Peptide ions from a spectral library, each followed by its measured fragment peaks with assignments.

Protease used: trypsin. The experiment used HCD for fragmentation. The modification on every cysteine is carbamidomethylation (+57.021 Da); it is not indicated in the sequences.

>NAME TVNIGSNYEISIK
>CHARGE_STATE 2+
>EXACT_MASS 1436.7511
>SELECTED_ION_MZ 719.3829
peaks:
141.10; 20
147.11; 89 = y1
155.12; 29
173.13; 999 = a2
173.14; 39
183.11; 47 = b2-H2O
200.14; 565 = int(NI-CO)
201.12; 493 = b2
214.12; 30 = int(VN)
228.13; 78 = int(NI)
235.14; 86
260.20; 42 = y2
278.11; 22 = int(NY)
315.17; 561 = b3
347.23; 249 = y3
378.17; 39
400.26; 38 = a4
414.87; 20
422.17; 28 = int(GSNY)
428.25; 33 = b4
460.31; 156 = y4
491.25; 22
521.11; 23
551.21; 45
589.36; 105 = y5
620.24; 27
633.28; 28
656.28; 25
664.30; 39
711.34; 30
716.30; 42
733.31; 41
752.43; 36
830.35; 28
866.46; 86 = y7
953.49; 135 = y8
992.51; 28 = y9-H2O
1010.51; 970 = y9
1123.60; 136 = y10
1133.58; 39
1134.60; 35
1220.62; 86 = y11-NH3
1237.64; 322 = y11
$$$$
Chance of being right: 99%

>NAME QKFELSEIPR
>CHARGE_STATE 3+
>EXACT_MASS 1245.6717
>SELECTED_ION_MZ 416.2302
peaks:
143.12; 30
147.11; 138
152.35; 22
157.13; 30
158.09; 64 = y1-NH3
159.08; 26
163.01; 27
168.08; 23
175.10; 42
175.12; 709 = y1
183.15; 40
187.11; 32
189.09; 45 = int(SE-CO)
192.77; 29
197.13; 175
199.07; 30 = int(SE-H2O)
201.12; 48 = int(LS)
202.11; 135
207.11; 165
212.14; 37
215.14; 148
216.12; 49
217.08; 170 = int(SE)
222.12; 64
226.15; 39
230.15; 35
230.35; 33
239.15; 58 = b2-H2O
240.13; 158 = b2-NH3
244.14; 65
255.14; 337 = y2-NH3
257.16; 36 = b2
262.17; 278
272.17; 999 = y2
272.20; 57
274.19; 67
277.12; 160 = int(FE)
291.67; 39
292.17; 49 = y5-H2O²⁺
300.68; 82
341.18; 140
345.22; 308
353.22; 40
369.19; 162
385.26; 514 = y3
387.21; 70 = b3-NH3
409.24; 79
428.22; 51
460.25; 525
478.27; 58
496.29; 151 = y4-H2O
514.30; 544 = y4
516.25; 87 = b4-NH3
533.27; 52 = b4
601.33; 877 = y5
603.29; 48
607.32; 221
694.35; 374
714.42; 55 = y6
825.46; 43
845.42; 61
864.37; 47
921.84; 52
990.55; 64
$$$$
Chance of being right: 99%

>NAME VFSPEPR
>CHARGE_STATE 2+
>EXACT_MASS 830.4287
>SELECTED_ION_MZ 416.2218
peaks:
147.11; 47
153.07; 30
157.10; 27 = int(SP-CO)
158.09; 49 = y1-NH3
173.09; 54
175.12; 163 = y1
180.06; 16
185.09; 16 = int(SP)
199.18; 31
201.09; 44
202.09; 54
207.11; 53 = int(FS-CO)
212.14; 16
218.15; 16
219.15; 552 = a2
220.10; 15
227.10; 16 = int(PE)
235.11; 50 = int(FS)
239.62; 15
245.12; 38
247.11; 256
247.14; 194 = b2
248.63; 14
249.12; 53
249.64; 178 = y4²⁺
255.14; 129 = y2-NH3
262.15; 349
265.12; 144
269.63; 35
272.15; 16
272.17; 688 = y2
277.12; 52
284.15; 39 = y5-H2O²⁺
314.14; 15 = int(SPE)
333.18; 23
334.18; 27 = b3
340.15; 108
359.24; 14
373.18; 86
391.19; 262
401.21; 61 = y3
404.21; 46
431.20; 28
459.20; 27
476.26; 28
494.26; 17
498.27; 385 = y4
517.30; 33
520.25; 16
529.29; 45
538.26; 398
555.29; 32
567.29; 29 = y5-H2O
568.28; 37
572.81; 112
585.22; 18
585.30; 999 = y5
595.28; 55
616.34; 30
630.38; 58
714.36; 70 = y6-H2O
717.42; 28
732.37; 302 = y6
786.38; 30
$$$$
Chance of being right: 99%

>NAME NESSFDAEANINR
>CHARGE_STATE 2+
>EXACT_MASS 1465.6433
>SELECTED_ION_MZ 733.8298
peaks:
147.11; 13
149.68; 10
175.07; 13
175.12; 74 = y1
199.07; 17
216.10; 29 = a2
226.08; 21 = b2-H2O
227.07; 12 = b2-NH3
244.09; 92 = b2
258.14; 18
276.16; 16
282.12; 65
313.11; 16 = b3-H2O
375.22; 17
376.19; 13
378.26; 14
396.19; 12
397.14; 15
413.12; 14
416.26; 67
428.85; 13
439.07; 13
446.26; 27
470.26; 52
495.25; 19
504.25; 50
504.57; 14
512.25; 16
534.27; 89
534.78; 22
547.29; 21
556.29; 999
566.31; 53
567.26; 23
587.33; 67 = y5
598.31; 176
601.11; 15
703.82; 73
712.83; 28
716.37; 49 = y6
726.35; 25
727.44; 24
739.34; 56
770.37; 20
787.41; 78 = y7
902.43; 99 = y8
909.47; 16
937.47; 17
1049.50; 78 = y9
1071.61; 19
1089.59; 862
1089.95; 20
1091.58; 87
1136.54; 71 = y10
1190.57; 18
1223.57; 112 = y11
$$$$
Chance of being right: 99%